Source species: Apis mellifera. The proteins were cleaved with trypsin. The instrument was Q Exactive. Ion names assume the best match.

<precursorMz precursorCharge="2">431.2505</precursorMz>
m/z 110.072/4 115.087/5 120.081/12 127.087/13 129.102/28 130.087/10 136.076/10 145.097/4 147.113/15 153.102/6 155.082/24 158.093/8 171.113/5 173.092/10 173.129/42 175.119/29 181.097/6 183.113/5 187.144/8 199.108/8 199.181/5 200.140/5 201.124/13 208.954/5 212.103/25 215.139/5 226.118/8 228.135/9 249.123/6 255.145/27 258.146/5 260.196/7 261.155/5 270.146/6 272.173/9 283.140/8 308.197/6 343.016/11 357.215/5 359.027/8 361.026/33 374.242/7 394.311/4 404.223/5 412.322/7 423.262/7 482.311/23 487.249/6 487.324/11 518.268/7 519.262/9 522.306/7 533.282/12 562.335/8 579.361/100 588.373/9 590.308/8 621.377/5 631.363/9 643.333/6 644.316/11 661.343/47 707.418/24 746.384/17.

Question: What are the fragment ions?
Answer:
175.119 → y1
272.173 → y2
482.311 → y4
579.361 → y5
707.418 → y7
155.082 → b2
212.103 → b3
283.140 → b4
158.093 → y1-NH3
255.145 → y2-NH3
562.335 → y5-NH3
127.087 → a2
226.118 → int(PGA)
308.197 → int(PPI)

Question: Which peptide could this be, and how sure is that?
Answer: GPGAPPIPR
Confidence in the match: 0.99

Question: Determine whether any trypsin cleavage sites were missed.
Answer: No, none.

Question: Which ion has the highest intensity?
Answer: The annotation at m/z 579.361 is y5, which stands for the last 5 residues (PPIPR), charge 1+.

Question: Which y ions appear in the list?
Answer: y1, y2, y4, y5 and y7.

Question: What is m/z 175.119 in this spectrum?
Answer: The ion observed at m/z 175.119 is y1. It represents the last residue (R), charge 1+.